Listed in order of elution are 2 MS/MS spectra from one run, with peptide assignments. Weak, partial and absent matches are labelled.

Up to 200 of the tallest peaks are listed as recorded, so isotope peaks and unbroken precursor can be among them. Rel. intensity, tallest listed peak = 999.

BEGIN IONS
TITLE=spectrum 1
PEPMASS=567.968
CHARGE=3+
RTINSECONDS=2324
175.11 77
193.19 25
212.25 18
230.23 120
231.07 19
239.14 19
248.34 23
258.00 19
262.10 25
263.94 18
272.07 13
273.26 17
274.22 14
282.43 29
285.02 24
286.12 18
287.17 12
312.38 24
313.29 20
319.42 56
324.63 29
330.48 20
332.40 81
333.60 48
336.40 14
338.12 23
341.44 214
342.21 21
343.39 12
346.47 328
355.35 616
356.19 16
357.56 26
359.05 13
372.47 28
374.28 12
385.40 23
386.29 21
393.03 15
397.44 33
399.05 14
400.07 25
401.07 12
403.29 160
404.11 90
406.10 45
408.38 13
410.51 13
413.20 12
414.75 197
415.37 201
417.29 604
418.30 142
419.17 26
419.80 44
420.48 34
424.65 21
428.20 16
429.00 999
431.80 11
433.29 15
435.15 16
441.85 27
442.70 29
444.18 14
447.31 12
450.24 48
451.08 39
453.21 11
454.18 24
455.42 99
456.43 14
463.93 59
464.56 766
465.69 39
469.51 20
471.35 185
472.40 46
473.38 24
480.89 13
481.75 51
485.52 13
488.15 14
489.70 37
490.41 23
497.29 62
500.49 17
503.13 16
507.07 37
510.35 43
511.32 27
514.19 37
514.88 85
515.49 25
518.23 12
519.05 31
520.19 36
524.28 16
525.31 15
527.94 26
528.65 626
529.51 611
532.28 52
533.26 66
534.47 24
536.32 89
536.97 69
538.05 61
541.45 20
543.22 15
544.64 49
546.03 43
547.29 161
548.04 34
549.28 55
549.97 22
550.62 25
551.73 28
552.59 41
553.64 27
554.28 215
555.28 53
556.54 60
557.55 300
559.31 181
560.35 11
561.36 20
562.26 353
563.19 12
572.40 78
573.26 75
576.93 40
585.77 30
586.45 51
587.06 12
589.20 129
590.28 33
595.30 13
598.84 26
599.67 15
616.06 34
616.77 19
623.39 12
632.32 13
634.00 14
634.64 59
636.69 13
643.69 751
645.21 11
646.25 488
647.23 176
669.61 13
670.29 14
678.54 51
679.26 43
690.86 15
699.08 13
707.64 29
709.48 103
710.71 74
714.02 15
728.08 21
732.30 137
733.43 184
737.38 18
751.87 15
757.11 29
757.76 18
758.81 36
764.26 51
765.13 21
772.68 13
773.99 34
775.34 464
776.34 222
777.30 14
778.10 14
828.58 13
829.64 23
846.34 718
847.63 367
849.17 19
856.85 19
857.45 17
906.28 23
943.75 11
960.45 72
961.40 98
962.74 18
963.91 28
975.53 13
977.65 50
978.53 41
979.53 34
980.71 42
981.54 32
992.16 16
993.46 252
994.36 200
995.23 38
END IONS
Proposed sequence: [TMT6plex]-KLTHFAEGGDAGNR
Reliability: 75%
Other contenders: K[TMT6plex]LTHFAEGGDAGNR (prob. 20%)
Positional isomers that this scan does not fully resolve.
Explained peaks (best match):
  175.11 y1
  417.29 y4
  532.28 y5
  589.20 y6
  646.25 y7
  775.34 y8
  846.34 y9
  993.46 y10
  471.35 b2
  572.40 b3
  709.48 b4
  355.35 b4(2+)
  429.00 b5(2+)
  464.56 b6(2+)
  528.65 b7(2+)
  557.55 b8(2+)
  643.69 b10(2+)
  414.75 y9-H2O(2+)
  562.26 parent-H2O(3+)
  418.30 y4 iso1
  472.40 b2 iso1
  590.28 y6 iso1
  647.23 y7 iso1
  776.34 y8 iso1
  994.36 y10 iso1

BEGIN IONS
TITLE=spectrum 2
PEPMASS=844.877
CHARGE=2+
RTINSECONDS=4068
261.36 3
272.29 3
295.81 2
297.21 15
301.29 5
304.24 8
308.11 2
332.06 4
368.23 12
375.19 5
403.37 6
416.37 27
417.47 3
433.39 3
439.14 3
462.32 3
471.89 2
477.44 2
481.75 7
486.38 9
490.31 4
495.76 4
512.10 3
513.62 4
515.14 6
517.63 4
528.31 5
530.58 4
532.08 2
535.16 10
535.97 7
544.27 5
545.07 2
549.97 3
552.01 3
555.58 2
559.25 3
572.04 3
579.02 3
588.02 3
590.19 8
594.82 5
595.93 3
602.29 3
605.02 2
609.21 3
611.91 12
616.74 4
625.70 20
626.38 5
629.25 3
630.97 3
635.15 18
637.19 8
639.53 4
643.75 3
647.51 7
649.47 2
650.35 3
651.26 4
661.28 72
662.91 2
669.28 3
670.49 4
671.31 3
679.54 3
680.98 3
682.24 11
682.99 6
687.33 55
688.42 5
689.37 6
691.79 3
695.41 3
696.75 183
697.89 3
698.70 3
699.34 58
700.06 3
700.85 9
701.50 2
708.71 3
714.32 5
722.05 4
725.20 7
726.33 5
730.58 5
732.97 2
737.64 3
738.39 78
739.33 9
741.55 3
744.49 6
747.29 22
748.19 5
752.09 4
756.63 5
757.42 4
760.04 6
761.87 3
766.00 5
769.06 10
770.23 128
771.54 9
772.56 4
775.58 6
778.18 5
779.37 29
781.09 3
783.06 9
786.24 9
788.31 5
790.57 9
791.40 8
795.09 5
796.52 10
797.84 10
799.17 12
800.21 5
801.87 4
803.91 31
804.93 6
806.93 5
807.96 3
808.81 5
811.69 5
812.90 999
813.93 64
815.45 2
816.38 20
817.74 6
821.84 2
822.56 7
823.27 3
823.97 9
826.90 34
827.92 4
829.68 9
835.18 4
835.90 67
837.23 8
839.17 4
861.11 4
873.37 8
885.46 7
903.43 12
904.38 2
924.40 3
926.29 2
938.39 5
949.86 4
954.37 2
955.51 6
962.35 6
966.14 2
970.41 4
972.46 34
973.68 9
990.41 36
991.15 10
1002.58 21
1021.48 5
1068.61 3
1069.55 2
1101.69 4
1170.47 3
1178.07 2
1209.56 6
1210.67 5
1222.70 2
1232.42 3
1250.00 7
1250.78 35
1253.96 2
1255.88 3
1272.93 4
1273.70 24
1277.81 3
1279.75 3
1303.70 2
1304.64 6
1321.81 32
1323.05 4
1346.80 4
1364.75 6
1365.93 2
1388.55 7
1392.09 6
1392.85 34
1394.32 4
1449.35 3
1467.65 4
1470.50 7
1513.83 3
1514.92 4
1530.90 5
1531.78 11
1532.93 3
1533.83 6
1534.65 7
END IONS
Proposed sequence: [TMT6plex]-ADRDESSPYAAM[Oxidation]M
Reliability: 90%
Other contenders: [TMT6plex]-ADRDESSPYAAMM[Oxidation] (prob. 5%)
Positional isomers that this scan does not fully resolve.
Theoretical neutral mass: 1687.7385 Da | Intensity explained: 25%
Explained peaks (best match):
  699.34 y6
  1002.58 y9
  1273.70 y11
  416.37 b2
  687.33 b4
  990.41 b7
  1250.78 b9
  1321.81 b10
  1392.85 b11
  696.75 b11(2+)
  770.23 b12(2+)
  972.46 b7-H2O
  835.90 parent-H2O(2+)
  417.47 b2 iso1
  688.42 b4 iso1

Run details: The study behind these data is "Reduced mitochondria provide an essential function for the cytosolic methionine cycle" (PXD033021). This sample is of Paratrimastix pyriformis origin. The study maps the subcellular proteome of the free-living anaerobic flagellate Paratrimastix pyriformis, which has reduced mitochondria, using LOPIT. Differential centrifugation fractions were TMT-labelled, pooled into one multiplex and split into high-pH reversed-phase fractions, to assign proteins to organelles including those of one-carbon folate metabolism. Conditions of this sample: material: cells; tmt channels: differential centrifugation subcellular fractions (LOPIT). Enzymatic digestion was performed using trypsin. The spectra come from Orbitrap Fusion, and fragmentation was by CID. MS2 resolution: low (0.5 m/z tolerance).